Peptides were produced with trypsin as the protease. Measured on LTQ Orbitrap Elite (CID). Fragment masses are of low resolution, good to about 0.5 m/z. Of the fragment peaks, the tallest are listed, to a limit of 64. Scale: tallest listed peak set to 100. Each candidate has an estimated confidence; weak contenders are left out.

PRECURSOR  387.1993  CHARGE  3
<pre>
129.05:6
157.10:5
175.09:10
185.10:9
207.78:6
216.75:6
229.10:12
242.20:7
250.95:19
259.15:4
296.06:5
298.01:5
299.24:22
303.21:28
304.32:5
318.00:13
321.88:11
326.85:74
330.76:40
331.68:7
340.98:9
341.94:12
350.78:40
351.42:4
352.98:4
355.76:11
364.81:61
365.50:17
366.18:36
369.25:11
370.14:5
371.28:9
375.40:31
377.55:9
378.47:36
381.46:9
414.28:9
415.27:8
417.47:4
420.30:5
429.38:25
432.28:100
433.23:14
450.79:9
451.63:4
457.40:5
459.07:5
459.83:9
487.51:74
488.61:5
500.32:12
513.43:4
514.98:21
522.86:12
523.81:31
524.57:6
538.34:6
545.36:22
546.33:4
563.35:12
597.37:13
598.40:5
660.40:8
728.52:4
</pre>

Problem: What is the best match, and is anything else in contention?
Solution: LKEEPMEQR
Assignment confidence: 99%

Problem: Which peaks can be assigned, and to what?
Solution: 175.09 = y(1), 216.75 = y(3)++, 242.20 = b(2), 250.95 = b(4)++, 299.24 = b(5)++, 303.21 = y(2), 321.88 = y(5)-H2O++, 330.76 = y(5)++, 355.76 = b(6)-H2O++, 364.81 = b(6)++, 371.28 = b(3), 381.46 = prec-H2O+++, 414.28 = y(3)-H2O, 429.38 = b(7)++, 432.28 = y(3), 433.23 = y(3) iso1, 459.83 = y(7)++, 500.32 = b(4), 514.98 = y(8)-H2O++, 523.81 = y(8)++, 563.35 = y(4), 597.37 = b(5), 598.40 = b(5) iso1, 660.40 = y(5), 728.52 = b(6)

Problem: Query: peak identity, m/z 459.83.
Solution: What appears at m/z 459.83 is y(7)++, namely the last 7 residues (EEPMEQR), charge 2+.

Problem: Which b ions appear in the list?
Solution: b2, b3, b4, b5, b6 and b7.

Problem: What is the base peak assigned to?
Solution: For m/z 432.28, the assignment is y(3): the last 3 residues (EQR), charge 1+.

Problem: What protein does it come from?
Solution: Sulfide-quinone reductase (BAE27_14210, A0A1E7YUC4), residues 424 to 432.